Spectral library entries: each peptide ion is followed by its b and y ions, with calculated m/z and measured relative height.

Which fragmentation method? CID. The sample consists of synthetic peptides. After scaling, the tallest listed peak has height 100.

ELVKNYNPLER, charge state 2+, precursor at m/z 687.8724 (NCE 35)
243.134 9 b2
304.162 3 y2
342.202 6 b3
374.205 1 b6++
396.206 1 y6++
417.246 1 y3
431.227 1 b7++
453.227 1 y7++
470.297 2 b4
514.298 24 y4
517.275 33 y8++
536.295 1 b9++
566.809 51 y9++
584.340 6 b5
623.351 10 y10++
628.341 26 y5
747.404 4 b6
791.405 38 y6
861.446 5 b7
905.448 100 y7
958.499 1 b8
1033.542 25 y8
1071.583 2 b9
1132.611 6 y9
1200.626 5 b10
1245.695 1 y10

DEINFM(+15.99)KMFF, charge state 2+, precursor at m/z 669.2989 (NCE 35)
245.077 5 b2
313.155 21 y2
358.161 4 b3
360.166 2 y5++
444.195 2 y3
447.705 4 b7++
472.204 4 b4
490.722 4 y7++
513.225 14 b8++
547.264 14 y8++
572.290 32 y4
586.759 100 b9++
619.272 9 b5
719.326 6 y5
766.308 9 b6
866.394 9 y6
894.403 5 b7
980.437 9 y7
1025.443 28 b8
1093.521 3 y8
1172.511 20 b9
1222.563 1 y9

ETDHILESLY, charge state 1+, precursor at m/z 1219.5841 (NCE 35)
346.124 1 b3
382.197 1 y3
483.183 12 b4
511.240 1 y4
596.267 50 b5
624.324 1 y5
709.352 45 b6
737.408 2 y6
838.394 88 b7
874.467 10 y7
925.426 54 b8
989.494 3 y8
1038.510 100 b9
1090.542 2 y9

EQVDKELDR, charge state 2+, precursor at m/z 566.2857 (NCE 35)
175.119 58 y1
258.108 21 b2
266.640 1 y4++
290.146 18 y2
330.687 19 y5++
357.177 5 b3
365.174 1 b6++
388.201 13 y6++
403.230 47 y3
421.716 1 b7++
437.735 41 y7++
472.204 11 b4
479.230 1 b8++
501.764 57 y8++
532.273 71 y4
600.299 2 b5
660.367 87 y5
729.341 10 b6
775.394 100 y6
842.425 8 b7
874.463 95 y7
957.452 60 b8
1002.521 1 y8

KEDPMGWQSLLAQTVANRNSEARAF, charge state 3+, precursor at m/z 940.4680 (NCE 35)
297.156 1 y5++
301.136 1 b5++
373.172 5 b3
393.224 1 y3
464.262 3 y4
470.225 1 b4
530.232 1 b9++
568.284 1 y10++
593.304 1 y5
601.265 1 b5
617.818 1 y11++
643.316 1 b11++
658.286 1 b6
668.342 2 y12++
680.336 1 y6
732.371 1 y13++
767.890 3 y14++
793.388 3 b14++
794.379 2 y7
824.432 5 y15++
844.366 5 b7
878.440 1 b16++
880.974 3 y16++
924.490 7 y17++
950.480 1 y8
972.424 1 b8
988.519 13 y18++
1013.512 2 b18++
1059.456 1 b9
1064.523 1 y9
1070.534 1 b19++
1081.559 8 y19++
1110.069 18 y20++
1135.560 1 y10
1172.541 1 b10
1175.590 5 y21++
1214.090 1 b22++
1224.116 100 y22++
1234.629 1 y11
1281.630 7 y23++
1285.625 1 b11
1327.659 1 b24++
1335.676 1 y12
1346.151 12 y24++
1356.662 1 b12
1463.735 1 y13
1484.720 1 b13
1534.772 1 y14
1585.768 1 b14
1647.856 1 y15
1684.836 1 b15
1755.873 1 b16
1760.940 1 y16

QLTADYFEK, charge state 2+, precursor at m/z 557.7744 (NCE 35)
242.150 14 b2
276.155 10 y2
343.198 3 b3
351.161 8 y5++
414.235 1 b4
423.224 31 y3
437.203 69 y7++
529.262 8 b5
586.287 68 y4
692.325 1 b6
701.314 100 y5
772.351 52 y6
839.393 1 b7
873.399 64 y7
968.436 2 b8
986.483 2 y8

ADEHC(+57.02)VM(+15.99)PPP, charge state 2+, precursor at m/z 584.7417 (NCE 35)
187.071 1 b2
213.123 9 y2
310.176 55 y3
316.114 1 b3
427.188 1 y7++
430.157 1 b7++
453.173 1 b4
457.212 4 y4
478.684 2 b8++
491.710 1 y8++
527.210 12 b9++
549.223 1 y9++
556.280 1 y5
613.203 1 b5
712.272 5 b6
716.311 1 y6
853.370 1 y7
859.307 100 b7
956.360 5 b8
1053.413 1 b9